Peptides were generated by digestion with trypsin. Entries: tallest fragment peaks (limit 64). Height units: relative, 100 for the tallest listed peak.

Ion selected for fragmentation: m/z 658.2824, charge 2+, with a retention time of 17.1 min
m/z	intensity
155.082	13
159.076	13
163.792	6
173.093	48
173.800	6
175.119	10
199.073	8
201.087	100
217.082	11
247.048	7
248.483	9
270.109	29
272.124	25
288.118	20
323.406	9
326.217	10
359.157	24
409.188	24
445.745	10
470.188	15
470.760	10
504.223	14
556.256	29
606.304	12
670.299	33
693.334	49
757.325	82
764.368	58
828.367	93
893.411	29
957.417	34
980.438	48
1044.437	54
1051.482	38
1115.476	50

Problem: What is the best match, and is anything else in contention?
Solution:
#1 AEASEASNFSM[Oxidation]R	firm, 99%

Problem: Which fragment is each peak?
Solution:
159.076  int. AS
173.093  a2
175.119  y1
199.073  int. SE-H2O
201.087  b2
217.082  int. SE
270.109  int. EAS-H2O
272.124  b3
288.118  int. EAS
359.157  b4
409.188  y3
470.188  b5-H2O
556.256  y4
606.304  y5-CH4SO
670.299  y5
693.334  y6-CH4SO
757.325  y6
764.368  y7-CH4SO
828.367  y7
893.411  y8-CH4SO
957.417  y8
980.438  y9-CH4SO
1044.437  y9
1051.482  y10-CH4SO
1115.476  y10

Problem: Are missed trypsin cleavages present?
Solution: The peptide contains none.

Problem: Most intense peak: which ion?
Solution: mz=201.087; ion=b2; description=the first 2 residues (AE), charge 1+